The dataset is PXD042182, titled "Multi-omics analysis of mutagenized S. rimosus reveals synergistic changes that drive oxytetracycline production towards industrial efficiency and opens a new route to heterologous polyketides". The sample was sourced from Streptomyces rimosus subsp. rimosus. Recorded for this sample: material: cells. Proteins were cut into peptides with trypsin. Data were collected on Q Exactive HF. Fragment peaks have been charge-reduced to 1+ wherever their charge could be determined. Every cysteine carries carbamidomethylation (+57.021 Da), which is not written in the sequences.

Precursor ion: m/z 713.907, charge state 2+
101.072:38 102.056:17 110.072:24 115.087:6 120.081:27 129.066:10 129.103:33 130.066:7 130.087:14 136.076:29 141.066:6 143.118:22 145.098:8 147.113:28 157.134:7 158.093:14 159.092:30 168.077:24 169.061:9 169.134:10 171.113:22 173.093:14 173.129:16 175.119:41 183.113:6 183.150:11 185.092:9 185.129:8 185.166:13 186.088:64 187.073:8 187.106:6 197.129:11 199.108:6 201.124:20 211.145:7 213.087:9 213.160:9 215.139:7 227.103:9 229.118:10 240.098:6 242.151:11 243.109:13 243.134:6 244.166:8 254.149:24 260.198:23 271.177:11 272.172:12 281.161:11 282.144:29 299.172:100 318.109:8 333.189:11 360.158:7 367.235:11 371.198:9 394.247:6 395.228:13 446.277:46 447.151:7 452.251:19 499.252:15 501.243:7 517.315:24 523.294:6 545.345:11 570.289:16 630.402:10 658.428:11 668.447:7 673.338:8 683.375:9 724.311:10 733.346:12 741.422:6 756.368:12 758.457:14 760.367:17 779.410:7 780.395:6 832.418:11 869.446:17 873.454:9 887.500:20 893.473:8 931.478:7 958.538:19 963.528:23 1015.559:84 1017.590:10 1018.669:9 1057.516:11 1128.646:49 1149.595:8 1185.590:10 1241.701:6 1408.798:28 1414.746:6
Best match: QGILGAEQLAWLK
Confidence: 99%
Calculated monoisotopic mass: 1425.7980 Da
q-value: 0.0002
Protein match: Alkaline phosphatase D (phoD2, A0ABY3ZCH2)
Organism: Streptomyces rimosus
Precursor neutral mass: 1425.799 Da
Order taken from the database: Q1-G2
Peak assignments: 299.172 is b3, 1015.559 is y9, 186.088 is b2, 1128.646 is y10, 446.277 is y3, 101.072 is a1, 129.103 is y1-H2O, 159.092 is imm. W, 282.144 is b3-NH3, 147.113 is y1, 517.315 is y4, 168.077 is b2-H2O, 260.198 is y2, 963.528 is b10-H2O, 143.118 is int(GI-CO), 171.113 is int(GI), 887.500 is y7, 958.538 is y8, 452.251 is b5-NH3, 102.056 is imm. E, 158.093 is a2, 130.087 is y1-NH3, 758.457 is y6, 395.228 is b4-NH3, 271.177 is a3, 281.161 is b3-H2O, 242.151 is int(QL), 129.066 is int(GA), 630.402 is y5, 169.061 is b2-NH3, 185.129 is int(LA), 893.473 is b9-NH3, 779.410 is b8-H2O, 157.134 is int(LA-CO), 523.294 is b6-NH3, 394.247 is b4-H2O, 780.395 is b8-NH3